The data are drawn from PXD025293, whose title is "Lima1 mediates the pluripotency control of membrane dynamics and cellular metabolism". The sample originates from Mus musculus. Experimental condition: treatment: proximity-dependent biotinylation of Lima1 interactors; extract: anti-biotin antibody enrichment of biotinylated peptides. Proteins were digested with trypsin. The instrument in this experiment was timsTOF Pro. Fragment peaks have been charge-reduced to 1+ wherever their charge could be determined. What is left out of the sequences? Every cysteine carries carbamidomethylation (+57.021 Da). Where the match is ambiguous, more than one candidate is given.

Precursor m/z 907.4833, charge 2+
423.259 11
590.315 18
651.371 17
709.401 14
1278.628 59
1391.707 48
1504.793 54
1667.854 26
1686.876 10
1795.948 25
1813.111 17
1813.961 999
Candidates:
1. YLLYRPGHYDILYK | 90%
PTMs: none
Chemical formula: C89H128N20O21
Calculated monoisotopic mass: 1812.9563 Da
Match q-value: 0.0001
Protein: Ubiquitin thioesterase OTUB1 (Otub1, Q7TQI3)
Location: 258-271
Species: Mus musculus
Precursor neutral mass: 1812.952 Da
Peptide ends: one end was not made by the enzyme
Assignments: y3 (423.26), y5 (651.37), b5 (709.40), b10 (1278.63), b11 (1391.71), b12 (1504.79), b13 (1667.85), precursor (1813.96)